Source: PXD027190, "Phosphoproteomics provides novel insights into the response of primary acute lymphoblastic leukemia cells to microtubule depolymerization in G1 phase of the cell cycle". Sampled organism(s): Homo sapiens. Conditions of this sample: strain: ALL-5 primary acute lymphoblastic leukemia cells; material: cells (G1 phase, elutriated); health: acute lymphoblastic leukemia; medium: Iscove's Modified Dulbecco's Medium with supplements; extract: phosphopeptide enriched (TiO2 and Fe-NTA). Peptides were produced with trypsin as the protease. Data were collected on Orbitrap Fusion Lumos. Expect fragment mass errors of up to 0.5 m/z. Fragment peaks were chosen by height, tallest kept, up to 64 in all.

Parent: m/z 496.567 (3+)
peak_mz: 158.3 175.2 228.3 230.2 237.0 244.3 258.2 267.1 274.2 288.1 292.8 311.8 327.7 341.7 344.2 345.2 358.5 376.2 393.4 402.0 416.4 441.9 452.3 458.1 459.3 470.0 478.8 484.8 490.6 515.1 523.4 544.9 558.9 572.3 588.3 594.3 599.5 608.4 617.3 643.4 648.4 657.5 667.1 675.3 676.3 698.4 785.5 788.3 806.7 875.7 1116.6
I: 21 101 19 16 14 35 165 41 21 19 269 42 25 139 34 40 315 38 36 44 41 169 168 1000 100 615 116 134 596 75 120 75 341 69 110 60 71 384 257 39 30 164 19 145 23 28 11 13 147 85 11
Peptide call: (+229.16)-ERS(+79.97)MSENAVR
Conf.: 98%
PTMs: a TMT 6/10/11-plex tag on the N-terminus and phosphorylation on S3
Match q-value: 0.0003
Protein match: Mitochondrial fission factor (MFF, Q9GZY8)
Residues: 153-162
Species: Homo sapiens
Stretches of unproven order: E1-R2, E6-N7
What each peak is:
158.3  y1-NH3+
175.2  y1+
258.2  b2++
274.2  y2+
292.8  b3-H3PO4++
341.7  b3++
345.2  y3+
358.5  b4-H3PO4++
402.0  b5-H3PO4++
441.9  b5-H2O++
490.6  p-H2O+++
523.4  b7-H3PO4++
558.9  b8-H3PO4++
572.3  b7++
588.3  y5+
648.4  b9-H2O++
657.5  b9++
675.3  y6+
676.3  y6+ isotope
1116.6  b8-H3PO4+